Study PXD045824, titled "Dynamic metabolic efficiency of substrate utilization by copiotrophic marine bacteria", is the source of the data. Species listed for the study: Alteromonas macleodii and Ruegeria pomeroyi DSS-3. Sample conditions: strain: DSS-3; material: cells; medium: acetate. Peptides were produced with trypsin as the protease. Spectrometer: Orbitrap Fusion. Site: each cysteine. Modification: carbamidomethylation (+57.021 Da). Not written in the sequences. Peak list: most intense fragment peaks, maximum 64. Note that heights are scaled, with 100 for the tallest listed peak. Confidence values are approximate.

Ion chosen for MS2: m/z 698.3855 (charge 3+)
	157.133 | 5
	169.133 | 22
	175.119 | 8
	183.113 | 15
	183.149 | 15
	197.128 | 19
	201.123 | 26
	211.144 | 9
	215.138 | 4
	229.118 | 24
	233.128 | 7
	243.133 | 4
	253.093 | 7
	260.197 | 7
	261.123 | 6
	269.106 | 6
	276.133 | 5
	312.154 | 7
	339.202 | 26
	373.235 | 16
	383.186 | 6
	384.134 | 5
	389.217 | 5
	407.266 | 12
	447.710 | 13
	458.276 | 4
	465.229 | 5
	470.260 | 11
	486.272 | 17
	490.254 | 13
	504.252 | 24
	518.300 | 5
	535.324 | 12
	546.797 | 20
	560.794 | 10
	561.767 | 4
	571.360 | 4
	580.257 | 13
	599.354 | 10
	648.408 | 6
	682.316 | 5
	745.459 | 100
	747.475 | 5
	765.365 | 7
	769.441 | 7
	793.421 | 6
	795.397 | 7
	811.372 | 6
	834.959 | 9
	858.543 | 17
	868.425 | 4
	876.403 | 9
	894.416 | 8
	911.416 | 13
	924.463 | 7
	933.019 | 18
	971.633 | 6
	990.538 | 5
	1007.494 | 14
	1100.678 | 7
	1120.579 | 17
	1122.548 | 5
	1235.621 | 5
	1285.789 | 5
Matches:
- IDPVMHDGKEIIPIQFLK, probability 99%
PTMs: none | Chemical formula: C97H157N23O26S | Calculated mass: 2092.1391 Da | Precursor mass error: -2.1 ppm | Matched intensity: 52% | Bonds covered: 13 of 17 | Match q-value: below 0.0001 | From protein: Saccharopine dehydrogenase (SPO0601, Q5LVU4) | Location: 272-289 | Neutral mass: 2092.135 Da | Order not fixed by the main ion series: P3-V4, H6-D7, G8-K9, L17-K18
Ion assignments:
	157.133 | 5 (n/a)
	169.133 | 22 (n/a)
	175.119 | 8 (n/a)
	183.113 | 15 (n/a)
	183.149 | 15 (n/a)
	197.128 | 19 (n/a)
	201.123 | 26 (a2)
	211.144 | 9 (n/a)
	215.138 | 4 (n/a)
	229.118 | 24 (b2)
	233.128 | 7 (n/a)
	243.133 | 4 (n/a)
	253.093 | 7 (n/a)
	260.197 | 7 (y2)
	261.123 | 6 (n/a)
	269.106 | 6 (n/a)
	276.133 | 5 (n/a)
	312.154 | 7 (internal DPV)
	339.202 | 26 (internal PIQ)
	373.235 | 16 (y6++)
	383.186 | 6 (n/a)
	384.134 | 5 (internal MHD)
	389.217 | 5 (internal IQF)
	407.266 | 12 (y3)
	447.710 | 13 (n/a)
	458.276 | 4 (n/a)
	465.229 | 5 (internal PVMH)
	470.260 | 11 (n/a)
	486.272 | 17 (internal PIQF)
	490.254 | 13 (n/a)
	504.252 | 24 (n/a)
	518.300 | 5 (y4-NH3)
	535.324 | 12 (y4)
	546.797 | 20 (n/a)
	560.794 | 10 (n/a)
	561.767 | 4 (b10++)
	571.360 | 4 (n/a)
	580.257 | 13 (internal PVMHD)
	599.354 | 10 (internal PIQFL)
	648.408 | 6 (y5)
	682.316 | 5 (n/a)
	745.459 | 100 (y6)
	747.475 | 5 (n/a)
	765.365 | 7 (n/a)
	769.441 | 7 (y13++)
	793.421 | 6 (n/a)
	795.397 | 7 (n/a)
	811.372 | 6 (n/a)
	834.959 | 9 (y14++)
	858.543 | 17 (y7)
	868.425 | 4 (n/a)
	876.403 | 9 (n/a)
	894.416 | 8 (n/a)
	911.416 | 13 (n/a)
	924.463 | 7 (n/a)
	933.019 | 18 (y16++)
	971.633 | 6 (y8)
	990.538 | 5 (y17++)
	1007.494 | 14 (n/a)
	1100.678 | 7 (y9)
	1120.579 | 17 (n/a)
	1122.548 | 5 (n/a)
	1235.621 | 5 (b11)
	1285.789 | 5 (y11)